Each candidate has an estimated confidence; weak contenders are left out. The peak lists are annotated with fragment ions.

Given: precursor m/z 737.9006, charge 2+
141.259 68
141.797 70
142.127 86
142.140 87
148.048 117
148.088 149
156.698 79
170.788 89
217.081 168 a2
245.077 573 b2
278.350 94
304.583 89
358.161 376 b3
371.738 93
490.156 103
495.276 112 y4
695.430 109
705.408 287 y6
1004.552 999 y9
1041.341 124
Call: DEILPTTPISEQK[Label:2H(4)]
Match confidence: 0.90
Also possible: none
Formula: C64H103[2H]4N15O24
Cleavages seen: 5 of 12
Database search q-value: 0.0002
Observed mass: 1473.787 Da
Order taken from the database: D1-E2, P5-T7, P8-I9, S10-K13

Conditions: The sample derives from Homo sapiens. Recorded for this sample: strain: HEK293T; material: cells; extract: FLAG pull-down of PP7-tagged RNA. Proteins were cut into peptides with trypsin. Spectra were recorded on Orbitrap Fusion using HCD fragmentation.